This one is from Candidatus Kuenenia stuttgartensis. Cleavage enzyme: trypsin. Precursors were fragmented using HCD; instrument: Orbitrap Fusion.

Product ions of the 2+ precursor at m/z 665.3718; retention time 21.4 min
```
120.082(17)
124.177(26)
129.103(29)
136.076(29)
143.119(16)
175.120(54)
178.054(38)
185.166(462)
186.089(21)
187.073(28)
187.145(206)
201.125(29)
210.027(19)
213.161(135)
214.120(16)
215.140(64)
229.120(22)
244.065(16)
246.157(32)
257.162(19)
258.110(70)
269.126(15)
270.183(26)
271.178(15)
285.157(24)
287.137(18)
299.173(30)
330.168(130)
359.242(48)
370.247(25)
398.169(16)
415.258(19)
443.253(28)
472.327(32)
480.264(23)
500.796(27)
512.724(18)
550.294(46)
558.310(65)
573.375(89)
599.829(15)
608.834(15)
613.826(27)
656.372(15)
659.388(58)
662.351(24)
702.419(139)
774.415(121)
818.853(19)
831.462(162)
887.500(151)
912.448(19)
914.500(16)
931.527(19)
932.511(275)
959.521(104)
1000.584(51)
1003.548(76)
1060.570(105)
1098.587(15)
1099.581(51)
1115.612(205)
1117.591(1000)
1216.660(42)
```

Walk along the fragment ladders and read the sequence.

The precursor, m/z 665.3718 with charge state 2+, has neutral mass 1328.729 Da.

In the y series, reading runs from the C-terminus and begins at water plus a proton (19.018):
y1 175.120: +156.102 = R
y2 246.157: +71.037 = A
y3 359.242: +113.085 = L/I
y4 472.327: +113.085 = L/I
y5 573.375: +101.048 = T
y6 702.419: +129.044 = E
y7 831.462: +129.043 = E
y8 932.511: +101.049 = T
y9 1003.548: +71.037 = A
y10 1060.570: +57.022 = G
y11 1117.591: +57.021 = G
y12 1216.660: +99.069 = V
MH+ minus the last y ion: 113.08 = L/I

Reading from the N-terminal end, the b series starts at a proton (1.007):
b2 213.161: +212.154 = maybe L/I + V; order not shown
b3 270.183: +57.022 = G

Matched to LVGGATEETIIAR, 1328.730 Da calc. The ladders do not distinguish L from I.

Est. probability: 0.99
Peak annotations: 175.120 [y1], 246.157 [y2], 359.242 [y3], 472.327 [y4], 573.375 [y5], 702.419 [y6], 831.462 [y7], 932.511 [y8], 1003.548 [y9], 1060.570 [y10], 1117.591 [y11], 1216.660 [y12], 608.834 [y12(2+)], 213.161 [b2], 270.183 [b3], 914.500 [y8-18], 1099.581 [y11-18], 550.294 [y11-18(2+)], 599.829 [y12-18(2+)], 185.166 [a2], 656.372 [precursor-18(2+)], 186.089 [internal GGA], 187.145 [internal TI-28], 214.120 [internal VGG], 215.140 [internal TI], 285.157 [internal VGGA], 287.137 [internal GGAT]